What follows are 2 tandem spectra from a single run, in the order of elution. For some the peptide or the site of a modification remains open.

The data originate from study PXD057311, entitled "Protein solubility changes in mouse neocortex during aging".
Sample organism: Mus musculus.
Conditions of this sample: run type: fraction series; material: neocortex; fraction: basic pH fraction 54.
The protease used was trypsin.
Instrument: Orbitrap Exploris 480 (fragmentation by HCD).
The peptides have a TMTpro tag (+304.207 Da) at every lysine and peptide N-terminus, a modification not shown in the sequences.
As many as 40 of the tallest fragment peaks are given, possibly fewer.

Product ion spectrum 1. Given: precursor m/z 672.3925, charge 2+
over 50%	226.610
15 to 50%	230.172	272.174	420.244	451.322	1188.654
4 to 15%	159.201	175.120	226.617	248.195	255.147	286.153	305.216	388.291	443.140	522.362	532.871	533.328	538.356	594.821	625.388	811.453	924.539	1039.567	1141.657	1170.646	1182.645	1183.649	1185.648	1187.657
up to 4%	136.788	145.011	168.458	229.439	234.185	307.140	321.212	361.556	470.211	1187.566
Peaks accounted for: [(451.322, "y1"), (538.356, "y2"), (625.388, "y3"), (811.453, "y5"), (924.539, "y6"), (420.244, "b1"), (533.328, "b2"), (305.216, "whole tag")]
Plausible peptides: {"DIGESSK": "80%"}

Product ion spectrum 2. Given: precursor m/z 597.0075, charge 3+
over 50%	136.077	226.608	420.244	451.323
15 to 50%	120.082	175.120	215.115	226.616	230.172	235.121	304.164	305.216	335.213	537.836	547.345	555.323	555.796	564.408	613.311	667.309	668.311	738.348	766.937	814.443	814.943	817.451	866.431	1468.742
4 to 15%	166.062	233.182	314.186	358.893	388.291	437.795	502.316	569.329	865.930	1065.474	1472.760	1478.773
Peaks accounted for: [(451.323, "y1"), (564.408, "y2"), (547.345, "b2"), (555.796, "b6++"), (613.311, "b7++"), (136.077, "imm Y"), (305.216, "whole tag")]
Plausible peptides: {"LEERYDDLK": "55%"}